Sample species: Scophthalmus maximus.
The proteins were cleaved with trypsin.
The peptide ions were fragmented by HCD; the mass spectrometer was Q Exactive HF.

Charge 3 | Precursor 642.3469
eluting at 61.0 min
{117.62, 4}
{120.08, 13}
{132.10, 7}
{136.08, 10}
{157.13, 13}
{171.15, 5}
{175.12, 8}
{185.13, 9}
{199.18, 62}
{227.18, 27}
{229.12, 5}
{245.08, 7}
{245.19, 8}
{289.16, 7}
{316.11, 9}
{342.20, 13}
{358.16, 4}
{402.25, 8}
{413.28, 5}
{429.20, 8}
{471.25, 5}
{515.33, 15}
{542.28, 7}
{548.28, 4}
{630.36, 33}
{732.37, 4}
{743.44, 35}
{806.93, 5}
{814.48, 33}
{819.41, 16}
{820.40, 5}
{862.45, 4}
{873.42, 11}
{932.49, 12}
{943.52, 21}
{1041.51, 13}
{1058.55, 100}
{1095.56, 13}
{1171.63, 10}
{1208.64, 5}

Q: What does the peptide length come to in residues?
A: The peptide is 17 residues long.

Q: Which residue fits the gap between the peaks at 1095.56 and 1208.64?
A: They sit 113.08 apart, and that matches leucine or isoleucine (L/I) (residue mass 113.08).

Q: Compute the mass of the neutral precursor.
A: Result 1924.019 Da; calc: (m/z − 1.00728) × 3.

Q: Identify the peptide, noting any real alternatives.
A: IAQSFGLLYLSSGHYLR
Est. probability: 99%
Competing matches: none

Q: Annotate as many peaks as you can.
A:
819.41 → y(7)
1095.56 → y(9)
157.13 → a(2)
120.08 → imm. F
932.49 → y(8)
136.08 → imm. Y
185.13 → b(2)
175.12 → y(1)
1208.64 → y(10)
806.93 → y(14)^2+
548.28 → y(9)^2+
732.37 → y(6)
862.45 → y(15)-NH3^2+
Another precursor seems to contribute: LLDEALDLINR, 2+, precursor 642.86. Ions: b(2) 227.18, y(2) 289.16, b(3) 342.20, y(3) 402.25, b(4) 471.25, y(4) 515.33, b(5) 542.28, y(5) 630.36, y(6) 743.44, y(7) 814.48, y(8) 943.52, y(9) 1058.55, y(10) 1171.63